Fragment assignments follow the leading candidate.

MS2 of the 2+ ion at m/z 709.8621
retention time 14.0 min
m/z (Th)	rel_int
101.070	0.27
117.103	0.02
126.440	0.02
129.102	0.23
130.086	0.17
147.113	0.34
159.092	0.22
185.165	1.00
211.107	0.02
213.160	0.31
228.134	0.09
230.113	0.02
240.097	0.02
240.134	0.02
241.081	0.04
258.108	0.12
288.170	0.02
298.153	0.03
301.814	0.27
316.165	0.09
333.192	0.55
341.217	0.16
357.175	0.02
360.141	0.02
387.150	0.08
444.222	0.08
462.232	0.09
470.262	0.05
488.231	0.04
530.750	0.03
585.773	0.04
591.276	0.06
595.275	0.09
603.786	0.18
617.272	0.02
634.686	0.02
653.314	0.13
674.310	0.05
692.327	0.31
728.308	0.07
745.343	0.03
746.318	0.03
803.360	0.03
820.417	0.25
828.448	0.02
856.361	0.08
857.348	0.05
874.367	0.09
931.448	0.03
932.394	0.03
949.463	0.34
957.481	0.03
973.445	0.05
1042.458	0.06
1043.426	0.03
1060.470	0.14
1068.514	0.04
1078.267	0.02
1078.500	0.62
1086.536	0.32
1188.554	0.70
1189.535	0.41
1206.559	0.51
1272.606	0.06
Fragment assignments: 147.113 (y1 +K); 333.192 (y2 +W); 462.232 (y3 +E); 591.276 (y4 +E); 692.327 (y5 +T); 820.417 (y6 +K); 949.463 (y7 +E); 1078.500 (y8 +E); 1206.559 (y9 +Q); 603.786 (y9++); 653.314 (y10++ +V); 213.160 (b2 +LV); 341.217 (b3 +Q); 470.262 (b4 +E); 828.448 (b7 +EKT); 957.481 (b8 +E); 1086.536 (b9 +E); 1272.606 (b10 +W); 129.102 (y1-H2O); 130.086 (y1-NH3); 316.165 (y2-NH3); 444.222 (y3-H2O); 674.310 (y5-H2O); 931.448 (y7-H2O); 530.750 (y8-H2O++); 1188.554 (y9-H2O); 1189.535 (y9-NH3); 595.275 (y9-NH3++); 1068.514 (b9-H2O); 185.165 (a2); 228.134 (internal VQ); 230.113 (internal QE-CO); 240.097 (internal QE-H2O); 258.108 (internal QE); 357.175 (internal VQE); 360.141 (internal TEE); 387.150 (internal QEE); 488.231 (internal EEKT); 101.070 (Imm-Q); 159.092 (Imm-W)
Putative IDs:
1. LVQEEKTEEWK, probability 99%
Modified residues: none
Chemical formula: C63H99N15O22
Monoisotopic mass: 1417.7089 Da
Precursor error: +0.5 ppm
Intensity explained: 87%
Cleavages seen: 10 of 10
Protein: FAD/NAD(P)-binding domain-containing protein (SMACR_05687, A0A8S8ZW16)
Protein positions: 158-168
Protein's organism: Sordaria macrospora
Observed mass: 1417.710 Da
Residues whose order the peaks leave open: none

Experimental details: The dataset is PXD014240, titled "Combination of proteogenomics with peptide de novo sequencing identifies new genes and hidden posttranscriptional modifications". Derived from Sordaria macrospora. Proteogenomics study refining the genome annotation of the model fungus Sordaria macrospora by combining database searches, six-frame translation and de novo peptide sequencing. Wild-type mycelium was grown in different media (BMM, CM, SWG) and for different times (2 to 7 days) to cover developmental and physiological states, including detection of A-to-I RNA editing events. Experimental condition: strain: R19027 (wild type); genotype: wild type; genome: PRJNA391581; material: mycelium; time: 7 days; medium: BMM liquid medium; method: trypsin digestion, pH 8. enzyme=trypsin.